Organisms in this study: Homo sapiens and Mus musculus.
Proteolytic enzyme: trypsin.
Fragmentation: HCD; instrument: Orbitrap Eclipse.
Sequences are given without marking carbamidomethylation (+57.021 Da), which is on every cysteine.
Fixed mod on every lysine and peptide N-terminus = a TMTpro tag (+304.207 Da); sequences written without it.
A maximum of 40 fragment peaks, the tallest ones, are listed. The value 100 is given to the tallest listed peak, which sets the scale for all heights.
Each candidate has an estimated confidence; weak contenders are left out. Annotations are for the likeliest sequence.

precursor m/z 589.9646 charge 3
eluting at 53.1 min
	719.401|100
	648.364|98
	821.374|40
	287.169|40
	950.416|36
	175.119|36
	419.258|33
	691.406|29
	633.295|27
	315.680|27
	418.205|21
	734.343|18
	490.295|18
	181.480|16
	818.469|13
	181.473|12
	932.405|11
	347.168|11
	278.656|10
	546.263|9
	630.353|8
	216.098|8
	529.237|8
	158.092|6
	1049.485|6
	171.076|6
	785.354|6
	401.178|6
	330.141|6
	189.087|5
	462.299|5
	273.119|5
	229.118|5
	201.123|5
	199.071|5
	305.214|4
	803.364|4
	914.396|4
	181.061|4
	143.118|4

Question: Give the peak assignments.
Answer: 175.12 y1 +R, 347.17 y3 +GD, 418.21 y4 +A, 546.26 y5 +Q, 633.30 y6 +S, 734.34 y7 +T, 821.37 y8 +S, 950.42 y9 +E, 1049.49 y10 +V, 419.26 b1 +N, 490.30 b2 +A, 648.36 b4 +TG, 719.40 b5 +A, 818.47 b6 +V, 158.09 y1-17, 273.12 y2-17, 330.14 y3-17, 401.18 y4-17, 529.24 y5-17, 803.36 y8-18, 932.41 y9-18, 630.35 b4-18, 462.30 a2, 691.41 a5, 171.08 int ST-18, 189.09 int ST, 201.12 int VE-28, 216.10 int SQ, 229.12 int VE, 305.21 intact tag

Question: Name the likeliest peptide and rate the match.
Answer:
* NATGAVESTSQAGDR (99%)

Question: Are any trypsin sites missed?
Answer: None present.

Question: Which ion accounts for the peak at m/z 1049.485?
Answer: m/z 1049.485 = y10; the last 10 residues (VESTSQAGDR), charge 1+.

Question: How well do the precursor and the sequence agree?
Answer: The calculated m/z is 589.9646, so the error is 0.0 ppm.